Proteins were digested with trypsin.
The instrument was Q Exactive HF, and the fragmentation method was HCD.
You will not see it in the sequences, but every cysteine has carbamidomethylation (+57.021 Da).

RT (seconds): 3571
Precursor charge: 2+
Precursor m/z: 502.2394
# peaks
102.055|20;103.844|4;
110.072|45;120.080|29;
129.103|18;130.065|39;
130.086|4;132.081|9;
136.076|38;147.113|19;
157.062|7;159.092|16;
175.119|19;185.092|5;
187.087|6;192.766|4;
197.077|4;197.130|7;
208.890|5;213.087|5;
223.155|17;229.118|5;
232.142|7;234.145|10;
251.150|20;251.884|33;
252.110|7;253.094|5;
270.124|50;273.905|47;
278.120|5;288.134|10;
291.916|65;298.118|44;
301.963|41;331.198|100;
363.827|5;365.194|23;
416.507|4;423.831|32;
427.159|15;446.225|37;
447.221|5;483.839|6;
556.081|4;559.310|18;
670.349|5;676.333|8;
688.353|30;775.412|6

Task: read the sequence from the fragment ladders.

The precursor at m/z 502.2394 with charge 2+ has a neutral mass of 1002.464 Da.

Beginning at water plus a proton (19.018), read the y ions from the C-terminus:
y1 147.113: +128.095 = K
y2 234.145: +87.032 = S
y3 331.198: +97.053 = P
y4 446.225: +115.027 = D
y5 559.310: +113.085 = L/I
y6 688.353: +129.043 = E
Gap between the last y ion and the whole peptide (MH+): 315.12 = perhaps E + W (order unknown)

What the steps support is [315.12]ELDPSK; they leave the rest open. Read L as L or I.

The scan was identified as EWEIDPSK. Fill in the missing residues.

The gap of 315.12 is EW, calculated 315.122.
Total: 1002.466 Da calculated, 1002.464 Da from the precursor.

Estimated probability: 0.99
Assigned peaks: 147.113 is y1, 234.145 is y2, 331.198 is y3, 446.225 is y4, 559.310 is y5, 688.353 is y6, 129.103 is y1-H2O, 130.086 is y1-NH3, 298.118 is b2-H2O, 427.159 is b3-H2O, 102.055 is a1, 288.134 is a2, 159.092 is immonium W